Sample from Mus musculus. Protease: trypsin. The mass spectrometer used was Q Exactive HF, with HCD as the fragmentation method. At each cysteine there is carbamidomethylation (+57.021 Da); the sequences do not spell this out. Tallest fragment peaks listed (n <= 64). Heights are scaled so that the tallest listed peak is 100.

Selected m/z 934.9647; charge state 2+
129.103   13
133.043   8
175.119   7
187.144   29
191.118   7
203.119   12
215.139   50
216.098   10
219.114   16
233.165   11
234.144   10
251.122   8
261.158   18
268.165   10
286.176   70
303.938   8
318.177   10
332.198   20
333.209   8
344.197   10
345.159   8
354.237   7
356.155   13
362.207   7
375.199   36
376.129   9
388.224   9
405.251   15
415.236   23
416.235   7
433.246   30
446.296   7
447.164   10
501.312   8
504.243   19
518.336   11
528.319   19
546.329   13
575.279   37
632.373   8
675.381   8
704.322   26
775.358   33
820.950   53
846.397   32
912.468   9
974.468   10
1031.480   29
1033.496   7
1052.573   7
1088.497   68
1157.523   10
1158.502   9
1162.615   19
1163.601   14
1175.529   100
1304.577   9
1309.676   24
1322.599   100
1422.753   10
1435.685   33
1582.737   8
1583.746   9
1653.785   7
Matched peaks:
y2 234.144
y3 333.209
y4 446.296
y5 632.373
y10 1162.615
y11 1309.676
y12 1422.753
b2 216.098
b3 376.129
b4 447.164
y1-H2O 129.103
imm. C(cam) 133.043
Sequence: TNCALFSTNLDWLVSK
Certainty: 90%
Elemental formula: C83H129N21O26S | Bond coverage: 9 of 15 | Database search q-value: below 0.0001 | Source protein: Ryanodine receptor 1 (Ryr1, E9PZQ0) | Residues whose order the peaks leave open: T1-N2, S7-D11, S15-K16